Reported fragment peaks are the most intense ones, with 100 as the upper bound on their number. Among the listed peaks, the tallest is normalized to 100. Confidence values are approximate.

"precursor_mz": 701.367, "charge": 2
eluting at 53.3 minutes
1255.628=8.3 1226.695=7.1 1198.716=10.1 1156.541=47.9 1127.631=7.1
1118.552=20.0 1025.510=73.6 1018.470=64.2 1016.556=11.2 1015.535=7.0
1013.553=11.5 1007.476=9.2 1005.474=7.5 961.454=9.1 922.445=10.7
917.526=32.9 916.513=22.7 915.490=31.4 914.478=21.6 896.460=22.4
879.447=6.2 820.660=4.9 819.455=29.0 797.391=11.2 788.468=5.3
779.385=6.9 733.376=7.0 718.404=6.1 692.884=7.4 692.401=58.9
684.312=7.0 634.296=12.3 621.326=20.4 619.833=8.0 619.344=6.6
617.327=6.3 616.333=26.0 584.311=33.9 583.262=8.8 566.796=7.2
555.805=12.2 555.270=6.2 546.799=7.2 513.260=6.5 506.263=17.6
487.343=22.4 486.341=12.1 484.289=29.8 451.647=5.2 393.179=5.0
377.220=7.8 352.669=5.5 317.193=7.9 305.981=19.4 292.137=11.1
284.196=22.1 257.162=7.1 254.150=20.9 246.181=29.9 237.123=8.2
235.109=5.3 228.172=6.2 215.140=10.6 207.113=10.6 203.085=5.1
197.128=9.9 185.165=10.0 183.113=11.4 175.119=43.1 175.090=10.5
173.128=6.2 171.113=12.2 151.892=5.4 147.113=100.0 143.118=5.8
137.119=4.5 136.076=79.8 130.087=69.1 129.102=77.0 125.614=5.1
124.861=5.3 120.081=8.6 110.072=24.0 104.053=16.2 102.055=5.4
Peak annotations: 102.06 (imm. E), 104.05 (imm. M), 110.07 (imm. H), 129.10 (y1-H2O), 130.09 (y1-NH3), 136.08 (imm. Y), 147.11 (y1), 197.13 (internal-TL-H2O), 207.11 (a2), 215.14 (internal-TL), 228.17 (y2-H2O), 235.11 (b2), 246.18 (y2), 377.22 (y3), 506.26 (y4), 513.26 (b9^2), 546.80 (y9-H2O^2), 555.27 (a5), 555.81 (y9^2), 583.26 (b5), 584.31 (y10^2), 619.83 (y11^2), 684.31 (b6), 718.40 (y6), 779.39 (b7-H2O), 797.39 (b7), 819.46 (y7), 896.46 (b8), 1007.48 (b9-H2O), 1013.55 (y8), 1025.51 (b9), 1156.54 (b10), 1255.63 (b11)
Possible identities:
1) YAGPH[+57.0215]TLVEMVK (high)
Modifications: carbamidomethylation on H5; Chemical formula: C63H100N16O18S; Calculated mass: 1400.7122 Da; Explained intensity: 51%; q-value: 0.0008; Protein match: Fructose-1,6-bisphosphate aldolase (fba, Q188J1); Residues: 56-67; Species: Clostridioides difficile; Neutral mass: 1400.719 Da

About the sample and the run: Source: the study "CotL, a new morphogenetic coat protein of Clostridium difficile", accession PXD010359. In terms of species, the sample is from Clostridioides difficile 630. Recorded for this sample: strain: 630; material: spores; extract: total spore proteins, urea 8 M. Cleavage enzyme: trypsin. Spectra were recorded on Q Exactive HF using HCD fragmentation.